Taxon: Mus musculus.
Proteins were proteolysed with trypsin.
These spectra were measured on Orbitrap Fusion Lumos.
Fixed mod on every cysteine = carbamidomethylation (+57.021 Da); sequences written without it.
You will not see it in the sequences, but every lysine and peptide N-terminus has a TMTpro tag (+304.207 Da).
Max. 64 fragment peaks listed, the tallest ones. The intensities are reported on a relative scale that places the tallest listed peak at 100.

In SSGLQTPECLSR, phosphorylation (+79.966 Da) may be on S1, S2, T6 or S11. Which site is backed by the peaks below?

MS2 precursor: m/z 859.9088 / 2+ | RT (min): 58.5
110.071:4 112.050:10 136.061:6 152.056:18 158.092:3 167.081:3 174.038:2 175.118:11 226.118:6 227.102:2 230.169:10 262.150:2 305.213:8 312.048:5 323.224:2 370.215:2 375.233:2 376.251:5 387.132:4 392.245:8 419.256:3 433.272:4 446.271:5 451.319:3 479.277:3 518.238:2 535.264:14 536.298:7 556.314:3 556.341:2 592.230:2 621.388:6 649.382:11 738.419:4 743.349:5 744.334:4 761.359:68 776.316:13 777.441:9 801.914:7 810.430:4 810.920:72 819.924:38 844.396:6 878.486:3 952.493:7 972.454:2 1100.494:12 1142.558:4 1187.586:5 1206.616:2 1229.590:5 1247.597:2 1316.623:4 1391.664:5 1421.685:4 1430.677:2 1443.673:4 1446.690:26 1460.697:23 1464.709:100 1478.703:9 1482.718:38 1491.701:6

Result: site T6, SSGLQT(+79.97)PECLSR. Placement on T6 fits b3 at 536.298, b4 at 649.382 and b5 at 777.441; placement on S2 does not. Localization to T6 is in line with b1 at 392.245, b4 at 649.382 and b5 at 777.441; localization to S1 is not. Evidence: y2 at 262.150, y4 at 535.264 and y6 at 761.359. Fits T6. Does not fit S11.

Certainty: secure, 99%
What each peak is:
mz,ion
175.118,y1
262.150,y2
375.233,y3
535.264,y4
761.359,y6
392.245,b1
479.277,b2
536.298,b3
649.382,b4
777.441,b5
158.092,y1-NH3
518.238,y4-NH3
743.349,y6-H2O
744.334,y6-NH3
844.396,y7-H3PO4
972.454,y8-H3PO4
1142.558,y10-H3PO4
1229.590,y11-H3PO4
621.388,a4
810.920,prec-H3PO4++
387.132,int. PEC
305.213,whole tag